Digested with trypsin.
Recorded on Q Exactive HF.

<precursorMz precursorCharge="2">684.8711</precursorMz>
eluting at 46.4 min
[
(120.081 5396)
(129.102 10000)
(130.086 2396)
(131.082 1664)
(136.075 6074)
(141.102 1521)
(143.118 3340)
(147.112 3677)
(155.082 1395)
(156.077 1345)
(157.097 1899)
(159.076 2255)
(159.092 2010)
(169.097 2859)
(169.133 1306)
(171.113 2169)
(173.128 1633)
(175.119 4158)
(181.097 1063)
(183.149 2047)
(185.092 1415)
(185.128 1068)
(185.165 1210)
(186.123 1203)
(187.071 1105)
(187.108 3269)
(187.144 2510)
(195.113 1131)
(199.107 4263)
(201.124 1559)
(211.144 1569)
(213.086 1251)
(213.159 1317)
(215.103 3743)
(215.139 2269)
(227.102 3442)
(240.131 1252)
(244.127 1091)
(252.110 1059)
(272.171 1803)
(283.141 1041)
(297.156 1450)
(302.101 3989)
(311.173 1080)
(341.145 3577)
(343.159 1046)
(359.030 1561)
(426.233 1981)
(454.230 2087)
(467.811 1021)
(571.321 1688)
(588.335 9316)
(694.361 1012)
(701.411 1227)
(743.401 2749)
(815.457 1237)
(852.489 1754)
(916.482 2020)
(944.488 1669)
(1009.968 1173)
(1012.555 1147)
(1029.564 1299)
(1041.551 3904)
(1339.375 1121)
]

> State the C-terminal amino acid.
K (lysine).

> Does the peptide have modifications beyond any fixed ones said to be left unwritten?
No, nothing to report.

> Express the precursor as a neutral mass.
Subtract 1.00728 from the m/z and multiply the result by 2: 1367.728 Da.

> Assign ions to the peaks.
147.112 = y1 | 588.335 = y6 | 701.411 = y7 | 815.457 = y8 | 944.488 = y9 | 1041.551 = y10 | 215.103 = b2 | 129.102 = y1-H2O | 130.086 = y1-NH3 | 187.108 = a2 | 341.145 = internal PEN | 343.159 = internal PSAS | 454.230 = internal IPEN

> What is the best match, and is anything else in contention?
1. VDIPENLPSASVK - 99%

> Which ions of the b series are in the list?
b2.